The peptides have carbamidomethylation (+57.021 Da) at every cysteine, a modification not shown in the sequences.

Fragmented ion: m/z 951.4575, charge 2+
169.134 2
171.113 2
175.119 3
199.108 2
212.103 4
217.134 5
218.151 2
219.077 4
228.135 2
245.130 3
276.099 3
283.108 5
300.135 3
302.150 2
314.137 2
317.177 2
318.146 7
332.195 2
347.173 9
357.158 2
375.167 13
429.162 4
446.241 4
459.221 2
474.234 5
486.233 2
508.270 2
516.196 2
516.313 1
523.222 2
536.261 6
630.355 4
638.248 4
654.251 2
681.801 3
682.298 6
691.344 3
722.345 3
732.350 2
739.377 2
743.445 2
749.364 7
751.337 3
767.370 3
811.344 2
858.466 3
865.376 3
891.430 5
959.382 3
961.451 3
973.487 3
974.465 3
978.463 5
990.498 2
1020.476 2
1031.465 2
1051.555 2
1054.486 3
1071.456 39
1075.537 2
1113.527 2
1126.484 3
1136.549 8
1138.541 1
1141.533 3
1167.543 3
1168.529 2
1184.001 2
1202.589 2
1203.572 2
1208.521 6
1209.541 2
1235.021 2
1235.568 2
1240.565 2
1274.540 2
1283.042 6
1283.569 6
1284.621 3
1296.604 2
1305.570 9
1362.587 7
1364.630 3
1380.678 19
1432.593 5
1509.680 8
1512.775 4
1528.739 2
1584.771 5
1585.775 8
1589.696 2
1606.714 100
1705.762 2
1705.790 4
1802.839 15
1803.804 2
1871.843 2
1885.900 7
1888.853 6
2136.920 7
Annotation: [(218.151, "y2 +AK"), (332.195, "y3 +N"), (516.313, "y5 +LA"), (630.355, "y6 +N"), (743.445, "y7 +I"), (858.466, "y8 +D"), (973.487, "y9 +D"), (1136.549, "y10 +Y"), (1380.678, "y12 +PF"), (1584.771, "y14 +GF"), (1802.839, "y15 +W[Dioxidation]"), (318.146, "b2 +VW[Dioxidation]"), (375.167, "b3 +G"), (300.135, "b2-H2O"), (357.158, "b3-H2O"), (347.173, "a3"), (1585.775, "y14 M+1")]
Possible peptides:
1. VW[Dioxidation]GFPFYDDINLANAK (90%)
Modifications: dioxidation on W2
Molecular formula: C90H124N20O26
Mass error: +0.5 ppm
Matched intensity: 21%
Source protein: Cytosol aminopeptidase domain-containing protein (g.27273, A0A1B6GLC1)
Precursor neutral mass: 1900.900 Da
Residues the ladder does not order: P5-F6, L12-A13, A15-K16

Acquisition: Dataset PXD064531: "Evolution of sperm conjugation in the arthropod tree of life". Experimental condition: organism: Cuerna striata; material: spermatostyles (pooled from several males); extract: SDS-PAGE gel slice, in-gel tryptic digest; fraction: gel slice 2. The protein sample was treated with trypsin for digestion. Acquisition was done on Orbitrap Fusion Lumos.